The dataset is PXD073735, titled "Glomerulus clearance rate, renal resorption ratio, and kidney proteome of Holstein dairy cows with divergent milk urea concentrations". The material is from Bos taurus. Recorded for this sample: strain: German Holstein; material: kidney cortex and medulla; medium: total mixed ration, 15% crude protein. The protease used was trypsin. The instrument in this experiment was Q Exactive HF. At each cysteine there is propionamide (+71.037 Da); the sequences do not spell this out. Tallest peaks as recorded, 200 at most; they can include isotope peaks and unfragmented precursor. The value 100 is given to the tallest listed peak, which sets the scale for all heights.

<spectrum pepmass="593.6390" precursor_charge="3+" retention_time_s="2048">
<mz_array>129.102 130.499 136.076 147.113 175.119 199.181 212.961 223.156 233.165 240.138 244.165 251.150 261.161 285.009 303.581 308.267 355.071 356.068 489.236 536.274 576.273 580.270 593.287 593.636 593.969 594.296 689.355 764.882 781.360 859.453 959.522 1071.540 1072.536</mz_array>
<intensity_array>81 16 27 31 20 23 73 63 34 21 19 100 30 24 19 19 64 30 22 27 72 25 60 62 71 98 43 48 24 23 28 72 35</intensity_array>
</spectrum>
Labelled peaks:
- 175.119: y1 +R
- 576.273: y5
- 689.355: y6 +I
- 859.453: y8 +GL
- 1071.540: y10 +PD
- 536.274: y10++
- 764.882: y14++
- 251.150: b2 +HL
- 580.270: b5 +AEE
- 489.236: b9++
- 223.156: a2
- 593.636: prec+++
- 593.969: prec+++ M+1
- 1072.536: y10 M+1
Interpretation: HLAEEKPDGLINEASR (prob. 99%)
Modifications: none
Intensity explained: 49%
Cleavages seen: 8 of 15
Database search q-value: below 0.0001
Protein's organism: Bos taurus